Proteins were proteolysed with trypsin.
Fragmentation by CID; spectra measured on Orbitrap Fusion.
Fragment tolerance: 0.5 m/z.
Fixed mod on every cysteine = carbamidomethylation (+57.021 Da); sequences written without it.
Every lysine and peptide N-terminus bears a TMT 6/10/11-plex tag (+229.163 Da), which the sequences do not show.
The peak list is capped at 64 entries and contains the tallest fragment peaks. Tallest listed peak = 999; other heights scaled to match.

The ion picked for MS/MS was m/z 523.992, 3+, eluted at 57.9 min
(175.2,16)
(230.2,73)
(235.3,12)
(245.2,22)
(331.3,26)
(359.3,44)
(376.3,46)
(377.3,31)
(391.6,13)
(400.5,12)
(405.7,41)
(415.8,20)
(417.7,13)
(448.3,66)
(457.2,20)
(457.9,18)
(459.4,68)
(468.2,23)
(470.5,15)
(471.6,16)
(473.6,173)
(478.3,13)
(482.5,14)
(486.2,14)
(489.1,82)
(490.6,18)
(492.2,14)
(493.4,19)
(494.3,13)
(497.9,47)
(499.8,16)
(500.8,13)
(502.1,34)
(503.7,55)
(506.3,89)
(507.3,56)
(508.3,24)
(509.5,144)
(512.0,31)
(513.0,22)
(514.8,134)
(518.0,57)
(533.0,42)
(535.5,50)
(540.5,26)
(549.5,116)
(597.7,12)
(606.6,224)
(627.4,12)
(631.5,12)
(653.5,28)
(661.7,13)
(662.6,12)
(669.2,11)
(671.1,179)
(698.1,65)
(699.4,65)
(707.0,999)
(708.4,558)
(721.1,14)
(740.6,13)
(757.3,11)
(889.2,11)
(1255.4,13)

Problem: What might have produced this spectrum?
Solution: {"EFFSKPK": "very strong"}

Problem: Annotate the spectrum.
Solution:
376.3	y(1)
473.6	y(2)
415.8	y(3)(2+)
459.4	y(4)(2+)
533.0	y(5)(2+)
606.6	y(6)(2+)
506.3	b(2)
653.5	b(3)
549.5	b(5)(2+)
540.5	b(5)-H2O(2+)
331.3	a(1)

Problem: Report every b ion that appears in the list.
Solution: b2, b3 and b5.

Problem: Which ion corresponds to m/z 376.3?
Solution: The annotation at m/z 376.3 is y(1), which stands for the last residue (K), charge 1+.